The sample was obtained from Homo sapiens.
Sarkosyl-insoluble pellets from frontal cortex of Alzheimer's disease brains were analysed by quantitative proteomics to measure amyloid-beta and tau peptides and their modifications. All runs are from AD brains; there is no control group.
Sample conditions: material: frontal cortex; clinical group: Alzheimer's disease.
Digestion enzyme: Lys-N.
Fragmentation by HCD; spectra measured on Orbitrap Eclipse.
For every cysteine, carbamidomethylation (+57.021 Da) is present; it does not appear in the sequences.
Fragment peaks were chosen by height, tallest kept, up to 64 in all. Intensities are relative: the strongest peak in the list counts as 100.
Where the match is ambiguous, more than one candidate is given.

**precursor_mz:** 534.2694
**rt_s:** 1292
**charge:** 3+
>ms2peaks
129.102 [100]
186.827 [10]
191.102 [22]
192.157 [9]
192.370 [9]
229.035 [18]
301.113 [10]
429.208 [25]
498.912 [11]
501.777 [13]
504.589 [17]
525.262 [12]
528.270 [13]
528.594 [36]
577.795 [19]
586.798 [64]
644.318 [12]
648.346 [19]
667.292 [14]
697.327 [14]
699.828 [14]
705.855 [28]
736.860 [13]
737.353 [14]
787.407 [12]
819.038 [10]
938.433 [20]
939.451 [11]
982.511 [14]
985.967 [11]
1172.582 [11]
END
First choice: KGQDPLADRGEKDTA, 0.90
PTMs: none; Calculated mass: 1599.7853 Da; Explained intensity: 50%; Bonds covered: 5 of 14; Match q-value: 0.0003; Source protein: Major vault protein (MVP, Q14764); Position in protein: 429-443; Taxon: Homo sapiens; Neutral mass: 1599.786 Da
Peak annotations: 191.102 y2, 301.113 int GQD, 429.208 b4, 528.270 precursor-H2O+++, 528.594 precursor-NH3+++, 577.795 y11-H2O++, 586.798 y11++, 644.318 y12++, 648.346 b12++, 697.327 b13-NH3++, 699.828 y13-NH3++, 705.855 b13++, 736.860 y14++, 1172.582 y11